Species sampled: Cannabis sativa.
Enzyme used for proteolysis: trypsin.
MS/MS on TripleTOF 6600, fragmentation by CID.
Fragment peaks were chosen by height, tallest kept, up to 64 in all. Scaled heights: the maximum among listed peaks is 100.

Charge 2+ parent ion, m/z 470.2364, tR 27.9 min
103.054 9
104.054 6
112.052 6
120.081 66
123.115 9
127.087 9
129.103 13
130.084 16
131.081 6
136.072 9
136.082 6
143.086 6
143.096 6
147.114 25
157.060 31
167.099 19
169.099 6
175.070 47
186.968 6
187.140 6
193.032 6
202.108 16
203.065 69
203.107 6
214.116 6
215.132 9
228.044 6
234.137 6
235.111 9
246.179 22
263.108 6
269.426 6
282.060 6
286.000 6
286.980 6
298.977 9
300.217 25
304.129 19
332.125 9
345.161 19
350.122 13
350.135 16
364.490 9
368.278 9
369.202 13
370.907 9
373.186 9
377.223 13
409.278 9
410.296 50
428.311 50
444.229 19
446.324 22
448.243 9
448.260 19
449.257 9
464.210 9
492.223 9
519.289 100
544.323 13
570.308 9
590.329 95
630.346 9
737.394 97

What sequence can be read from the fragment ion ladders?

The 2+ precursor at m/z 470.2364 corresponds to a neutral mass of 938.458 Da.

In the y series, reading runs from the C-terminus and begins at water plus a proton (19.018):
y1 147.114: +128.096 = K
y2 246.179: +99.065 = V
y3 377.223: +131.044 = M
y4 448.260: +71.037 = A
y5 519.289: +71.029 = A
y6 590.329: +71.040 = A
y7 737.394: +147.065 = F
From the final y ion to the full peptide (MH+): 202.07 = maybe A + M, or C + V, or D + S; order not shown

b-ion series, N-terminus onward, starting at 1.007 (a proton):
b2 203.065: +202.058 = maybe A + M, or C + V, or D + S; order not shown
b3 350.135: +147.070 = F

These singly charged ions give only part of the sequence: [202.058 Da]FAAAMVK.

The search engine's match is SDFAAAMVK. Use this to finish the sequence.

202.058 = SD (calculated 202.059)
Its calculated mass is 938.453 Da, and the precursor gives 938.458.

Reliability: 0.99
Peaks accounted for: 104.054 (imm(M)) | 120.081 (imm(F)) | 130.084 (y1-NH3) | 147.114 (y1) | 175.070 (a2) | 203.065 (b2) | 214.116 (int(AAA)) | 246.179 (y2) | 332.125 (b3-H2O) | 350.135 (b3) | 369.202 (y7 2+) | 373.186 (int(AAMV)) | 377.223 (y3) | 448.260 (y4) | 519.289 (y5) | 590.329 (y6) | 737.394 (y7)